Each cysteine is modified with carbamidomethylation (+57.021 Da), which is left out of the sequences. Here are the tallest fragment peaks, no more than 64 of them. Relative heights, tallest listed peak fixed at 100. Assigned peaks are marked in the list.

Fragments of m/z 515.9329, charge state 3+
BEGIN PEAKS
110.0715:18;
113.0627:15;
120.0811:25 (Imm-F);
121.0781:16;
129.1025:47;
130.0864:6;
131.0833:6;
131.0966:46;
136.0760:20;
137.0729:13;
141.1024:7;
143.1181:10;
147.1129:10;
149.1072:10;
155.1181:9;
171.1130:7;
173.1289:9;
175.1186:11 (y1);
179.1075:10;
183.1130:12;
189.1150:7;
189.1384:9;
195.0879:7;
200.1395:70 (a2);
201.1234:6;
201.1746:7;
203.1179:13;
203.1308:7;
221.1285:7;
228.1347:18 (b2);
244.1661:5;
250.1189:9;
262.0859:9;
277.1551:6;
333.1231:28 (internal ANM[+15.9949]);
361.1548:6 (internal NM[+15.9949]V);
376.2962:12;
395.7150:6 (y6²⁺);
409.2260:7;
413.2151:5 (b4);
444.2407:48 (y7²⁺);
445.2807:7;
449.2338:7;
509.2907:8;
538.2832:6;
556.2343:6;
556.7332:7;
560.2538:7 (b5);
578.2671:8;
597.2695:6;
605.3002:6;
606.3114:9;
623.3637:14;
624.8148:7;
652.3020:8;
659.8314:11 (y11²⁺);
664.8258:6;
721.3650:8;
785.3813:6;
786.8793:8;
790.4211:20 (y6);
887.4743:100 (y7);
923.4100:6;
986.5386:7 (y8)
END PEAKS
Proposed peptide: NIANM[+15.9949]VPPFDQKR (0.99)
Modifications: oxidation on M5
Error: -0.0 ppm
Share of listed intensity explained: 42%
Species: Arabidopsis thaliana
Order not fixed by the main ion series: N1-I2, A3-N4, P8-K12

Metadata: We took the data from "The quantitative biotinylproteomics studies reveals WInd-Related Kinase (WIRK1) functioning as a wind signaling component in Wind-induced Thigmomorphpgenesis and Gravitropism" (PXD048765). The sample was taken from Arabidopsis thaliana. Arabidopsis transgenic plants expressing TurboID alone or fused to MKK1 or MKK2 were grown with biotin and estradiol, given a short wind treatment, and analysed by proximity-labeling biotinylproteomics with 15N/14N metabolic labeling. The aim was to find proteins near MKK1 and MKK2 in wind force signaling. Sample conditions: material: aerial parts; treatment: wind 4 m/s for 5 min; genotype: MKK2-TurboID transgenic. The instrument in this experiment was Orbitrap Fusion Lumos.